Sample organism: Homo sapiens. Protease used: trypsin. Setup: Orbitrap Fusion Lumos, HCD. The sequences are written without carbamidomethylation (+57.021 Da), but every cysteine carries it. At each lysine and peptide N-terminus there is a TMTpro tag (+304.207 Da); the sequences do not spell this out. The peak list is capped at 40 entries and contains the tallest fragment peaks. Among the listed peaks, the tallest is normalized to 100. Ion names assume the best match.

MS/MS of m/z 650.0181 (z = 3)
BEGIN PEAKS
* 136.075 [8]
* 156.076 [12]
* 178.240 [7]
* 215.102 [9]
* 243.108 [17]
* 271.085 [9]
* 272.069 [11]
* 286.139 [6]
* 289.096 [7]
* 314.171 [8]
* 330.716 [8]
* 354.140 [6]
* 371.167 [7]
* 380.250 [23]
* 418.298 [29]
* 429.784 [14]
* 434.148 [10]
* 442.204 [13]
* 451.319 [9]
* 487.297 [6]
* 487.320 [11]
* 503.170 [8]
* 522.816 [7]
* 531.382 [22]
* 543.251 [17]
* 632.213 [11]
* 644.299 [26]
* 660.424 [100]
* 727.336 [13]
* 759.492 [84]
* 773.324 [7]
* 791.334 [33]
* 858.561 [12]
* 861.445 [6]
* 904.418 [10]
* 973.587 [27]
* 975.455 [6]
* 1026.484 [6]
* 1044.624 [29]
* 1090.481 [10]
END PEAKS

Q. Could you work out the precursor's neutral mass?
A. (m/z − 1.00728) × 3 = 1947.032 Da.

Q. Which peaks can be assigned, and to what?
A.
ion	m/z
b_3	660.424
b_4	759.492
y_7	791.334
b_7	1044.624
b_1	418.298
b_6	973.587
y_6	644.299
b_2	531.382
y_5	543.251
y_2	243.108
y_4	442.204
y_7-CH4SO	727.336
y_1	156.076
b_5	858.561
y_10	1090.481
y_8	904.418
internal VD	215.102
internal VVD	314.171
y_7-H2O	773.324
y_3	371.167
y_3-NH3	354.140
y_9	975.455
y_10-CH4SO	1026.484
internal VDA	286.139

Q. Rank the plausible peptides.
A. IIEVVDAIM[Oxidation]TTAQSH (99%)

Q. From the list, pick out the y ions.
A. y1, y2, y3, y4, y5, y6, y7, y8, y9 and y10.